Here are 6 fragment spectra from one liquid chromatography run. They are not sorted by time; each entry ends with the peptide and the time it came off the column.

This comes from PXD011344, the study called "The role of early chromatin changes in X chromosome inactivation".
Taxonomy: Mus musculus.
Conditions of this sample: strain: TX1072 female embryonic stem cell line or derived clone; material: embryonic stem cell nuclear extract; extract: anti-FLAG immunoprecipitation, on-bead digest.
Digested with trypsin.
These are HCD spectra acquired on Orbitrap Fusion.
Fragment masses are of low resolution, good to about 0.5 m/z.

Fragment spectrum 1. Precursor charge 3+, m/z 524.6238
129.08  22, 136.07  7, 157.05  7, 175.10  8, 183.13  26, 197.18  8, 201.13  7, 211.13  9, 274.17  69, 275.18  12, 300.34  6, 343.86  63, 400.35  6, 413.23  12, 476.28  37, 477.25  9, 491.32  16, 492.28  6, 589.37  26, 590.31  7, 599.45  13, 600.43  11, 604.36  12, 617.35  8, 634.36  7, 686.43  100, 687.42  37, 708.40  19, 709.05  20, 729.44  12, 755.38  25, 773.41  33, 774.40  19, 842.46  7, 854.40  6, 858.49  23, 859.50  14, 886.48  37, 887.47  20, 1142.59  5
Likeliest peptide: GVPRDFTLPISDVR, 0.99
Marked peaks:
129.08,a2
175.10,y1
274.17,y2
343.86,y6(2+)
400.35,y7(2+)
476.28,y4
477.25,y4 M+1
589.37,y5
590.31,y5 M+1
686.43,y6
687.42,y6 M+1
708.40,y12(2+)
755.38,b7-H2O
773.41,b7
774.40,b7 M+1
858.49,a8
886.48,b8
887.47,b8 M+1
Elution time: 55.5 minutes

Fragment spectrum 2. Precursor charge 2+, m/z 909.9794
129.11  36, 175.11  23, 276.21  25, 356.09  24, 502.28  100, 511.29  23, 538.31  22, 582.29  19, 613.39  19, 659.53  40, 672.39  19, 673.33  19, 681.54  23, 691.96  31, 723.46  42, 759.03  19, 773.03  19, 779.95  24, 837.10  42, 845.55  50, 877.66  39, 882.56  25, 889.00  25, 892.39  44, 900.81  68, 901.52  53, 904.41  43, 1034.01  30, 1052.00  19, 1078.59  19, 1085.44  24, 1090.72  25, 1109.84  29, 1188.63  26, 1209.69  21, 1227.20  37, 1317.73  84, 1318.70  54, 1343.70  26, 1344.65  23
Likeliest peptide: FLIHVGRDHLEPEEK, 0.99
Marked peaks:
129.11,y1-H2O
276.21,y2
356.09,b3-H2O
502.28,y4
511.29,b4
538.31,b9(2+)
582.29,a5
613.39,y5-H2O
659.53,b11(2+)
723.46,y12(2+)
779.95,y13(2+)
900.81,precursor-H2O(2+)
1188.63,b10
1209.69,y10
1317.73,b11
1318.70,b11 M+1
Elution time: 25.9 minutes

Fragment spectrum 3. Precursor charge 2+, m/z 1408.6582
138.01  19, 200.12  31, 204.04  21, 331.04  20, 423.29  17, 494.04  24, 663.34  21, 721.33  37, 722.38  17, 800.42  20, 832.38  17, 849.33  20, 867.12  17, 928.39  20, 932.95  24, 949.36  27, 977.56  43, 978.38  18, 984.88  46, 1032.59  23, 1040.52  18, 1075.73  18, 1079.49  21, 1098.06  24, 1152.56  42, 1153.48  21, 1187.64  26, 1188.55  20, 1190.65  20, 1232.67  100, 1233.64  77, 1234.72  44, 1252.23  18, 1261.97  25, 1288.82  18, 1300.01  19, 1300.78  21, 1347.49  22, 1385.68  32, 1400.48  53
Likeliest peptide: AQMYQVQVNQGPSPGMGDQHLQFQK, 0.90
Marked peaks:
200.12,b2
331.04,b3
663.34,y5
721.33,b6
722.38,b6 M+1
800.42,y6
832.38,b7-NH3
849.33,b7
928.39,y7
984.88,y18(2+)
1098.06,y20(2+)
1190.65,b10
1385.68,y12
1400.48,precursor-NH3(2+)
Elution time: 49.4 minutes

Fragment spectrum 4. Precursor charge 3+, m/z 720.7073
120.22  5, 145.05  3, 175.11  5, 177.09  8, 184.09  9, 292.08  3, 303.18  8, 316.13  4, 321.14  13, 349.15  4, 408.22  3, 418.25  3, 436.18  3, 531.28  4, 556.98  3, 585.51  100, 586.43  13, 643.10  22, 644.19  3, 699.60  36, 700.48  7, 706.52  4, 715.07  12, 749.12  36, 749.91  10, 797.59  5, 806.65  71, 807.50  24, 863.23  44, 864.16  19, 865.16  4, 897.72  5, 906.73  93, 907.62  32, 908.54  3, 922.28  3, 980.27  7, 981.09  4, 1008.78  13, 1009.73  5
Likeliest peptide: GSGFSLDVIDGPISQRENLR, 0.99
Marked peaks:
120.22,F immonium
145.05,b2
175.11,y1
184.09,b3-H2O
321.14,a4
349.15,b4
418.25,b5-H2O
436.18,b5
556.98,y9(2+)
585.51,y10(2+)
643.10,y11(2+)
699.60,y12(2+)
715.07,precursor-H2O(3+)
749.12,y13(2+)
806.65,y14(2+)
863.23,y15(2+)
906.73,y16(2+)
980.27,y17(2+)
1008.78,y18(2+)
Elution time: 67.0 minutes

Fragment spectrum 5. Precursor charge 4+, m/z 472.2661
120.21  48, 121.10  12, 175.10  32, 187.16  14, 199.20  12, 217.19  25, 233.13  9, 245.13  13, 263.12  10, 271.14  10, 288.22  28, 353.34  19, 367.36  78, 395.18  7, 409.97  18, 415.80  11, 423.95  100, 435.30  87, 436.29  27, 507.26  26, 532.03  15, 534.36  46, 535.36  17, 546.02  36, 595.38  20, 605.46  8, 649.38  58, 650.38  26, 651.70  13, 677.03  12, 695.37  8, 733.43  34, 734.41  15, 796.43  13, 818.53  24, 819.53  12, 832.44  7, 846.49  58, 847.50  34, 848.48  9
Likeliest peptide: THRPIQIPFFDVFLR, 0.99
Marked peaks:
175.10,y1
288.22,y2
367.36,b6(2+) or a3
395.18,b3
423.95,b7(2+)
435.30,y3
436.29,y3 M+1
534.36,y4
535.36,y4 M+1
546.02,b9(2+)
605.46,b5
649.38,y5
650.38,y5 M+1
677.03,b11(2+)
733.43,b6
734.41,b6 M+1
796.43,y6
846.49,b7
847.50,b7 M+1
Elution time: 83.3 minutes

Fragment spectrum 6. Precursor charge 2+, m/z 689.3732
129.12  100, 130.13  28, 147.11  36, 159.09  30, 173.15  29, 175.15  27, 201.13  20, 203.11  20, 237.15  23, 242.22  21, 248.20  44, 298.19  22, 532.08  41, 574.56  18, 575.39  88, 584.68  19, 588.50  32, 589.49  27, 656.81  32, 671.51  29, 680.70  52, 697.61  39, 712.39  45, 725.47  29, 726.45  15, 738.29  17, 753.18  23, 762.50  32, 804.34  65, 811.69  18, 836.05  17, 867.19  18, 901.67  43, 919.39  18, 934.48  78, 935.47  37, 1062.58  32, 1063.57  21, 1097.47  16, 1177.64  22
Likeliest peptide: TTLKGDQSWITK, 0.99
Marked peaks:
129.12,y1-H2O
147.11,y1
159.09,W immonium
175.15,a2
203.11,b2
248.20,y2
298.19,b3-H2O
532.08,y9(2+)
588.50,y10(2+)
680.70,precursor-H2O(2+)
762.50,y6
934.48,y8
935.47,y8 M+1
1062.58,y9
1063.57,y9 M+1
Elution time: 15.9 minutes